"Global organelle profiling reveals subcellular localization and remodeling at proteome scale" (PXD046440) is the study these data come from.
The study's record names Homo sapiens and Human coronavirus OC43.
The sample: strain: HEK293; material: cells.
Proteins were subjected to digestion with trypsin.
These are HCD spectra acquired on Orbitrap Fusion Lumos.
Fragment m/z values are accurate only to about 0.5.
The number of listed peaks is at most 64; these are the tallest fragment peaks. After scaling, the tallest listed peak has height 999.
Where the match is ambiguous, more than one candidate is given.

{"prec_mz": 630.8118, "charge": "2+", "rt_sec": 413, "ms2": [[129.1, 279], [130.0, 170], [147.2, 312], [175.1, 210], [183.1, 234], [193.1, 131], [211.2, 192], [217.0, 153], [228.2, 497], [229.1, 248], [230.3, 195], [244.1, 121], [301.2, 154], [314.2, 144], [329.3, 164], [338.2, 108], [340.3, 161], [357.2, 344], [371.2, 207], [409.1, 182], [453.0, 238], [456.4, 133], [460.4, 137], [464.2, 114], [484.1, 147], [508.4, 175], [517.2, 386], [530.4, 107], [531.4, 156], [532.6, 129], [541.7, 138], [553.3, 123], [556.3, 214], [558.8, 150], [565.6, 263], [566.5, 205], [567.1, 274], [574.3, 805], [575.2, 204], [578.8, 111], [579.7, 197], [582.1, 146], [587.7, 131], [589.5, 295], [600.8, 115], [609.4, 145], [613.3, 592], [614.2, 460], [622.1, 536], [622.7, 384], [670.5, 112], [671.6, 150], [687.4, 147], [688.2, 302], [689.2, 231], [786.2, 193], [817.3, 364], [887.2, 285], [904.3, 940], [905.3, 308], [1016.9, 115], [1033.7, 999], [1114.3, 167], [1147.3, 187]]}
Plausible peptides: {"LNESEVNRGDK": "99%"}
PTMs: none; Backbone bonds with an ion: 8 of 10; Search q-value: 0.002; Source protein: Kinesin-1 heavy chain (KIF5B, P33176); Organism: Homo sapiens; Cleavage: one end was not made by the enzyme
Fragment assignments: y9 at 1033.7, y8 at 904.3, y10 2+ at 574.3, precursor-H2O 2+ at 622.1, b2 at 228.2, y9 2+ at 517.2, precursor-NH3 2+ at 622.7, y7 at 817.3, b3 at 357.2, y1 at 147.2, y8 isotope at 905.3, y6 at 688.2, y5 at 589.5, y1-H2O at 129.1, y8 2+ at 453.0, b5-NH3 at 556.3, b7 at 786.2, b2-NH3 at 211.2, a3 at 329.3, b3-NH3 at 340.3, y3-H2O at 301.2, y2-H2O at 244.1, y6-H2O at 670.5